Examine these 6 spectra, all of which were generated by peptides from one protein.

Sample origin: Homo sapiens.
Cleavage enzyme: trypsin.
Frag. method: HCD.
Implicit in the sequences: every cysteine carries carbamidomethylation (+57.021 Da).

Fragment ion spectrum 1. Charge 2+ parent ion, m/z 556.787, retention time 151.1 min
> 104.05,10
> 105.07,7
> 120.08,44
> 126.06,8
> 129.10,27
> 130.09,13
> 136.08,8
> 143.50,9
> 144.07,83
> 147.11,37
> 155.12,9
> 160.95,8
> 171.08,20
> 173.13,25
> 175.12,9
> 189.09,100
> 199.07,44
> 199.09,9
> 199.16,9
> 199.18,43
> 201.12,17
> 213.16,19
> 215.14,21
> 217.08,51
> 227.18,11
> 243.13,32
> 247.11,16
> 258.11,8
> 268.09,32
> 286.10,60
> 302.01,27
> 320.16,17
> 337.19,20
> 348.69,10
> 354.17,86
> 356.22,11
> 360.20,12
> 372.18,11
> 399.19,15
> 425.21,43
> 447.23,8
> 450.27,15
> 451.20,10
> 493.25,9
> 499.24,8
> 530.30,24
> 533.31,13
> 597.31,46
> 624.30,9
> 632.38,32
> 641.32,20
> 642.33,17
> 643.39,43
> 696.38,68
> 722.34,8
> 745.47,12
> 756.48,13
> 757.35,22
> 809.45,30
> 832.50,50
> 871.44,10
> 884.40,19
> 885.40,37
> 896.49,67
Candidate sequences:
- DTSLVM(+15.99)LW(+3.99)K (probable, 90%)
Labelled peaks: imm. M 104.05; y1-18 129.10; y1-17 130.09; y1 147.11; a2 189.09; b2-18 199.07; b2 217.08; b3-18 286.10; y2-17 320.16; y2 337.19; y5^2+ 348.69; int(LVM(+15.99)) 360.20; b4-18 399.19; int(SLVM(+15.99)) 447.23; y3 450.27; int(M(+15.99)LW(+3.99)) 451.20; y4-64 533.31; y4 597.31; y5-64 632.38; y5 696.38; y6-64 745.47; y6 809.45; y7-64 832.50; y7 896.49

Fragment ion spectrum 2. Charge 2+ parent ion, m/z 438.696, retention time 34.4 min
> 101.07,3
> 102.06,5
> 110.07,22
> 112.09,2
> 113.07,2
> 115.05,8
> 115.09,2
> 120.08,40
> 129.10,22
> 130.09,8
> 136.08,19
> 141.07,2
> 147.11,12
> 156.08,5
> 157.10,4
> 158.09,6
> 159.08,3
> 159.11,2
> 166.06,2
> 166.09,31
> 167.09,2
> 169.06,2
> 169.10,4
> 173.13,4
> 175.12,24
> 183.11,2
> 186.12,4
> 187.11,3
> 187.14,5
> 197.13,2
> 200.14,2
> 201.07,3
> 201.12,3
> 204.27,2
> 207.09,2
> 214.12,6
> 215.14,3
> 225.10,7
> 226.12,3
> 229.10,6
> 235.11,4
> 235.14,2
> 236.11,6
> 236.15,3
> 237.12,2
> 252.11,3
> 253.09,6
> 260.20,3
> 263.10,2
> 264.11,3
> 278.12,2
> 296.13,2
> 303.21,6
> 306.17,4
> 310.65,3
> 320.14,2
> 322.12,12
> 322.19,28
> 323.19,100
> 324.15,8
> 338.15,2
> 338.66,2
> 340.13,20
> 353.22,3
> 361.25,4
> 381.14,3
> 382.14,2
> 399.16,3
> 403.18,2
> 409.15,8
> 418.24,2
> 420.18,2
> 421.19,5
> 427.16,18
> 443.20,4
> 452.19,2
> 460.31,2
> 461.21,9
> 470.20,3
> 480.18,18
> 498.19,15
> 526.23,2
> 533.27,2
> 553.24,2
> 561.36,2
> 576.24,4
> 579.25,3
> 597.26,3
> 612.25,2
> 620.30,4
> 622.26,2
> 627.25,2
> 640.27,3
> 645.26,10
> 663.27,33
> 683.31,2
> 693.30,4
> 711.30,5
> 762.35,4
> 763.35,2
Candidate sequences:
- GGVSDHSAF (confident, 99%)
Labelled peaks: imm. H 110.07; b2 115.05; imm. F 120.08; y1 166.09; y1 iso1 167.09; a3 186.12; b3 214.12; y2 237.12; int(HSA-18) 278.12; int(HSA) 296.13; int(SDH-18) 322.12; int(SDH) 340.13; int(SDHS) 427.16; y4-18 443.20; y4 461.21; b6 553.24; y5 576.24; b7-18 622.26; b7 640.27; y6-18 645.26; y6 663.27; a8 683.31; b8-18 693.30; b8 711.30; y7 762.35

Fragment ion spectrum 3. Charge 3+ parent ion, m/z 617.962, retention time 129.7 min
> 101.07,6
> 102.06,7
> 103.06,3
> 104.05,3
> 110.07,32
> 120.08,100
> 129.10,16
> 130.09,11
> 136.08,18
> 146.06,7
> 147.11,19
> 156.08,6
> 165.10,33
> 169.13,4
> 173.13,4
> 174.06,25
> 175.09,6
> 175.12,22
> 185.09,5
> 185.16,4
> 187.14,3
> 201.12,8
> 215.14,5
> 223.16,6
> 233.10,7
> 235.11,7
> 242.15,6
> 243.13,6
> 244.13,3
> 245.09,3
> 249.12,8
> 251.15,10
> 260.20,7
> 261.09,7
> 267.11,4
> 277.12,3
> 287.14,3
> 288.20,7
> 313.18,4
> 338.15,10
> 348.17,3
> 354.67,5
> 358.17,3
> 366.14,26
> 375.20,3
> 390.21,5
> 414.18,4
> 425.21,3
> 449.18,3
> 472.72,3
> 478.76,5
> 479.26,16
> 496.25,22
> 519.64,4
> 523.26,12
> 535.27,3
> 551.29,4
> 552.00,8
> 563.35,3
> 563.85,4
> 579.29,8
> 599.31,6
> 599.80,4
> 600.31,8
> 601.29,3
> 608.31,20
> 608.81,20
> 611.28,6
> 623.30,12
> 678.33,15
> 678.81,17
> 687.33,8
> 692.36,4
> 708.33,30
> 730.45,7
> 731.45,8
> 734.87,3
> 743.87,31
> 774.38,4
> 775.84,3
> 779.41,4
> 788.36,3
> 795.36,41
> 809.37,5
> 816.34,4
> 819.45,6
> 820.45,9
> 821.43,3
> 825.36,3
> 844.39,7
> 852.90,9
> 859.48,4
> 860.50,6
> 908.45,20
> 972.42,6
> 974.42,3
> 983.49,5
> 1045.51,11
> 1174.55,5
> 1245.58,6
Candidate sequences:
- FW(+31.99)LQAEHLSPDASYR (probable, 90%)
Labelled peaks: imm. Q 101.07; imm. E 102.06; imm. H 110.07; imm. F 120.08; imm. Y 136.08; int(LS-28) 173.13; y1 175.12; int(SP) 185.09; int(LS) 201.12; int(HL-28) 223.16; int(LQ) 242.15; int(HL) 251.15; int(EH) 267.11; int(LQA) 313.18; a2 338.15; y6^2+ 354.67; b2 366.14; y3 425.21; b7^2+ 472.72; y4 496.25; y9^2+ 523.26; y5 611.28; y11^2+ 623.30; b5 678.33; b11^2+ 678.81; y12^2+ 687.33; y6 708.33; y13-18^2+ 734.87; y13^2+ 743.87; y7 795.36; y14-17^2+ 844.39; y14^2+ 852.90; y8 908.45; y9 1045.51; y10 1174.55; y11 1245.58

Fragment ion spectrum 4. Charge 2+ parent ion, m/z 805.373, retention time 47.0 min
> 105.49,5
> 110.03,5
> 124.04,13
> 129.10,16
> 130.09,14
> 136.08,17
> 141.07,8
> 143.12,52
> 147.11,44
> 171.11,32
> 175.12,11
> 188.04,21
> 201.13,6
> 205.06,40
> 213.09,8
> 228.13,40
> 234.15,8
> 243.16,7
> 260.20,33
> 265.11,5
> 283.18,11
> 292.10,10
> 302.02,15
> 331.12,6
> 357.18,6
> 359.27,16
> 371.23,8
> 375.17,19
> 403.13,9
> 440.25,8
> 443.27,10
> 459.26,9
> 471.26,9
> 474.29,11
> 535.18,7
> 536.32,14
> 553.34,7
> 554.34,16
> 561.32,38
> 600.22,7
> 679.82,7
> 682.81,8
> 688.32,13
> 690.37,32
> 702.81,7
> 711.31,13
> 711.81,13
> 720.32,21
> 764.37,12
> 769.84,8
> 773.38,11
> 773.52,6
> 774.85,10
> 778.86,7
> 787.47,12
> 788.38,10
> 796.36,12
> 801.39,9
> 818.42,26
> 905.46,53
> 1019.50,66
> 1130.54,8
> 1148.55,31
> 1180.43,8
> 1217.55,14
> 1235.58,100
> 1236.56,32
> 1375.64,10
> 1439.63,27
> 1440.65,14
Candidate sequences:
- AVGM(+15.99)SENSQESDVIK (confident, 99%)
Labelled peaks: y1-18 129.10; y1-17 130.09; a2 143.12; y1 147.11; b2 171.11; int(GM(+15.99)) 205.06; b3 228.13; y2 260.20; int(GM(+15.99)S) 292.10; int(SEN) 331.12; y3 359.27; b4 375.17; y4 474.29; y5 561.32; y12-18^2+ 682.81; y13-64^2+ 688.32; y6 690.37; y13-18^2+ 711.31; y13-17^2+ 711.81; y13^2+ 720.32; y14^2+ 769.84; parent-64^2+ 773.38; parent-18^2+ 796.36; y7-17 801.39; y7 818.42; y8 905.46; y9 1019.50; y10-18 1130.54; y10 1148.55; y11-18 1217.55; y11 1235.58; y13-64 1375.64; y13 1439.63

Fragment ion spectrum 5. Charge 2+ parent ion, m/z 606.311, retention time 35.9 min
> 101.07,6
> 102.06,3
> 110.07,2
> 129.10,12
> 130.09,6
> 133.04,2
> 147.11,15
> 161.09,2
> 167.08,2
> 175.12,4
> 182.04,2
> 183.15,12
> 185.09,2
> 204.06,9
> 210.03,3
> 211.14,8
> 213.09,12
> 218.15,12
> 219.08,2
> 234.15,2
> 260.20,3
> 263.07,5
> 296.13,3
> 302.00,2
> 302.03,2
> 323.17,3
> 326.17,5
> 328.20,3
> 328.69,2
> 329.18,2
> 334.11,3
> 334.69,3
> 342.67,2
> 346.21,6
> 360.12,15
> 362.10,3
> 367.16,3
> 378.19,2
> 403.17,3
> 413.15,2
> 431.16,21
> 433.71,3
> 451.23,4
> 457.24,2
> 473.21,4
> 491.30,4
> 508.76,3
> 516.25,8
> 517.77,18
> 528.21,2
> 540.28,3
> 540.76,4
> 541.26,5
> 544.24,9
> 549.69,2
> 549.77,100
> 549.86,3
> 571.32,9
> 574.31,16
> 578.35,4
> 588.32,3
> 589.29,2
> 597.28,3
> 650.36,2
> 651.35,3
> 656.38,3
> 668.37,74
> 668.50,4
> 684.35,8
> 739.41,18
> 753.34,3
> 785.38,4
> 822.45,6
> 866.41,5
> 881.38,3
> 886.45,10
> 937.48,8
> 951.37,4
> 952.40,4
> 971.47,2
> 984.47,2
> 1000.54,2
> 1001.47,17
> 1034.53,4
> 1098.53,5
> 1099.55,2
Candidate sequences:
- IPDM(+15.99)APPQQAK (confident, 99%)
Labelled peaks: imm. Q 101.07; y1-18 129.10; y1-17 130.09; y1 147.11; a2 183.15; int(PD-28) 185.09; b2 211.14; int(PD) 213.09; y2 218.15; int(M(+15.99)A) 219.08; int(DM(+15.99)) 263.07; int(PPQ) 323.17; b3 326.17; y3-18 328.20; y3-17 329.18; int(DM(+15.99)A) 334.11; y6^2+ 334.69; y3 346.21; int(PDM(+15.99)) 360.12; int(PDM(+15.99)A) 431.16; int(PPQQ) 451.23; y4-17 457.24; b4 473.21; a5 516.25; y10-64^2+ 517.77; int(PDM(+15.99)AP) 528.21; y10-18^2+ 540.76; y10-18^2+ iso1 541.26; b5 544.24; y10^2+ 549.77; y5 571.32; parent-64^2+ 574.31; y6-17 651.35; y6 668.37; y7 739.41; y8-64 822.45; b8 866.41; y8 886.45; y9 1001.47; y10-64 1034.53; y10 1098.53

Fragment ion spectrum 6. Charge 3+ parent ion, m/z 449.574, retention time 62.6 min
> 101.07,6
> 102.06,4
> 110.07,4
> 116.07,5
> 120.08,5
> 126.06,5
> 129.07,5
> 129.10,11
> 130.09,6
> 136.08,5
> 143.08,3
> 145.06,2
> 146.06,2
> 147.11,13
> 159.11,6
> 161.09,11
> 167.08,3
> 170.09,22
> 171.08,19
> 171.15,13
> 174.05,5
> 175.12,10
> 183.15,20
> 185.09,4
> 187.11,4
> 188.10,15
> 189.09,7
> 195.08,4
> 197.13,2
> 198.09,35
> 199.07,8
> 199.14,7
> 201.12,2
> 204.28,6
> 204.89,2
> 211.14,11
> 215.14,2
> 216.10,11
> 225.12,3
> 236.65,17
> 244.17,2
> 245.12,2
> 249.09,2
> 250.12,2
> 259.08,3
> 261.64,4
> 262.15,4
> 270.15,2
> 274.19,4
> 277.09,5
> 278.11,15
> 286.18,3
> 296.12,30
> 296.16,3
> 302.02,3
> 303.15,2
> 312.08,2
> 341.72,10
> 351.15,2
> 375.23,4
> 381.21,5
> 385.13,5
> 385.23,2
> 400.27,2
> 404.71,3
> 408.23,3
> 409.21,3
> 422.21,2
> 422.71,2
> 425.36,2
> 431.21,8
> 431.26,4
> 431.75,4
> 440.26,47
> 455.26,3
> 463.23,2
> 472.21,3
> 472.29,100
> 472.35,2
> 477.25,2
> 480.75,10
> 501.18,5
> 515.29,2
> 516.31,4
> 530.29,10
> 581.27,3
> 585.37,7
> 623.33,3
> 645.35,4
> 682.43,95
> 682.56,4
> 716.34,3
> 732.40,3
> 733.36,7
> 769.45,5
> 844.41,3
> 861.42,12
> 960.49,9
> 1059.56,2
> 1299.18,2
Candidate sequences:
- TSVVVQW(+31.99)DRPK (probable, 90%)
Labelled peaks: imm. Q 101.07; y1-18 129.10; y1-17 130.09; y1 147.11; a2 161.09; b2-18 171.08; b2 189.09; y2 244.17; b3-18 270.15; y3 400.27; y6-18^2+ 422.21; y6-17^2+ 422.71; y6^2+ 431.21; y7^2+ 480.75; y4 515.29; y8^2+ 530.29; y10^2+ 623.33; y5-17 716.34; y5 733.36; y6 861.42; y7 960.49; y8 1059.56

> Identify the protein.
Myomesin-2 (MYOM2, P54296).

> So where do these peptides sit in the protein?
GGVSDHSAF (361-369), TSVVVQWDRPK (626-636), AVGMSENSQESDVIK (689-703), DTSLVMLWK (826-834), FWLQAEHLSPDASYR (1034-1048), IPDMAPPQQAK (1442-1452).

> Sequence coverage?
70 of 1465 amino acid residues (5%).